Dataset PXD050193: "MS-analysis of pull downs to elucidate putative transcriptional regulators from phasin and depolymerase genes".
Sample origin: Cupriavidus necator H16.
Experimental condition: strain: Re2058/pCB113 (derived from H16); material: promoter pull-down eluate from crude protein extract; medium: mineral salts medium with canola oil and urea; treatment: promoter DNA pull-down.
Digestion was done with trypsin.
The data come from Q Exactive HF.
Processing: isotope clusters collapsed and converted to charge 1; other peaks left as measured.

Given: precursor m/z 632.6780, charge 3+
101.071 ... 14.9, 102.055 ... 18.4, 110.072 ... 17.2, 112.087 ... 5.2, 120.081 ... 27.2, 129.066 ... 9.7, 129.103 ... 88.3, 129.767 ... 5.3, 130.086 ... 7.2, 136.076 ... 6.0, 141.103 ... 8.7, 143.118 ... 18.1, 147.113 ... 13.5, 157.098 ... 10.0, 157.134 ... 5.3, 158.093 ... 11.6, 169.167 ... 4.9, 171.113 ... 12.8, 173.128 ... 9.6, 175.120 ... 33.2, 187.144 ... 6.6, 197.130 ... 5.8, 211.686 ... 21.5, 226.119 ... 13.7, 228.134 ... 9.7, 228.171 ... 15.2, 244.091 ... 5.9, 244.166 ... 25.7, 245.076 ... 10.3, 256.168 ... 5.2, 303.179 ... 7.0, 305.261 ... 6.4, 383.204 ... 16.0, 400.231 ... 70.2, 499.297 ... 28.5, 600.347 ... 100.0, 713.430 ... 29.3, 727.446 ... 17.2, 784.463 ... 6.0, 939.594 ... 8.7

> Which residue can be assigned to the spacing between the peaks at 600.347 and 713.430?
Observed difference: 113.083. Matching residue: leucine or isoleucine (L/I). Residue mass: 113.084.

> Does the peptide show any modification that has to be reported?
No, nothing to report.

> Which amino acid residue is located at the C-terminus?
Arginine, written R.

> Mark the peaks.
175.120 is y1+, 303.179 is y2+, 400.231 is y3+, 499.297 is y4+, 600.347 is y5+, 713.430 is y6+, 784.463 is y7+, 228.171 is b2+, 158.093 is y1-NH3+, 383.204 is y3-NH3+, 129.103 is internal GV-CO, 157.098 is internal GV, 197.130 is internal VP, 226.119 is internal PQ, 244.091 is internal EN, 245.076 is internal DE, 101.071 is immonium Q, 102.055 is immonium E, 112.087 is immonium R-NH3

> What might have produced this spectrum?
VKIEQGVDENALTVPQR, confident, 99%

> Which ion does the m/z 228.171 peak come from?
The peak at m/z 228.171 is assigned to b2+, which represents the first 2 residues (VK), charge 1+.

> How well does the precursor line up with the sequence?
Since the calculated m/z is 632.6777, the error works out to +0.5 ppm.